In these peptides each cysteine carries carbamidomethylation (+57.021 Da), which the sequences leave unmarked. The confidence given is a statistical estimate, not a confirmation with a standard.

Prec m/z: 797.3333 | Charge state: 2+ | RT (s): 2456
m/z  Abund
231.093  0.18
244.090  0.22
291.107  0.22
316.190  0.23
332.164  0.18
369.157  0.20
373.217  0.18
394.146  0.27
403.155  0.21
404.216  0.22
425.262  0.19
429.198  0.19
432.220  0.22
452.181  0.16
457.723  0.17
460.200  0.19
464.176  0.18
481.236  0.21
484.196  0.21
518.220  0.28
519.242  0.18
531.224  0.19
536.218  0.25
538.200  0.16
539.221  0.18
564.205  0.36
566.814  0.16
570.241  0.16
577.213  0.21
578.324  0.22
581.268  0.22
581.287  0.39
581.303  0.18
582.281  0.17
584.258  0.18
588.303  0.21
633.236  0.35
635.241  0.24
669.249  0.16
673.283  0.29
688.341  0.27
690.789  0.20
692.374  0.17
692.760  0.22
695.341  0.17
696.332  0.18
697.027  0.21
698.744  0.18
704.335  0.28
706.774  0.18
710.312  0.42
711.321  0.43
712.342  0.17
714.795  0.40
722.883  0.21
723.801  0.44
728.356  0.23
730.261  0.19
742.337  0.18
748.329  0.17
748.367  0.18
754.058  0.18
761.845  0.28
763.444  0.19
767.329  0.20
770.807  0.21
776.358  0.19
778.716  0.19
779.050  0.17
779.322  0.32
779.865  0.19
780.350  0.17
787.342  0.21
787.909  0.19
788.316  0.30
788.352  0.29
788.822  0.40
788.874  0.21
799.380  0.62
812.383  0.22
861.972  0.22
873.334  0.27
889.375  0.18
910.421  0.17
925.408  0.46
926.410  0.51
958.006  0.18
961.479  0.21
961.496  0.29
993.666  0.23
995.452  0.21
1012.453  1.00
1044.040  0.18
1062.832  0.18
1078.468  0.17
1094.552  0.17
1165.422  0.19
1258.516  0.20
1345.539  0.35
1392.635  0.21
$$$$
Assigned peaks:
581.287,y4
710.312,y5 +E
925.408,y7 +NT
1012.453,y8 +S
1258.516,y10 +DM
1345.539,y11 +S
673.283,y11++
723.801,y12++ +T
669.249,b6
714.795,y12-H2O++
564.205,b5-H2O
788.316,p-H2O++
788.822,p-NH3++
926.410,y7 M+1
Assignment: FTSDMSNTEWGYR, secure
Mods: none
Precursor mass error: -2.8 ppm
Cleavages seen: 7 of 12
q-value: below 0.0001
Taxon: Homo sapiens

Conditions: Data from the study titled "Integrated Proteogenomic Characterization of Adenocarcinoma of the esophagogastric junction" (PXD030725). Source organism: Homo sapiens. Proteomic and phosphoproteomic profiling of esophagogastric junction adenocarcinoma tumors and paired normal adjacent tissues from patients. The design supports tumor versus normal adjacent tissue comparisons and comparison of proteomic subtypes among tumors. Cleaved with trypsin. The spectra were recorded on autoflex.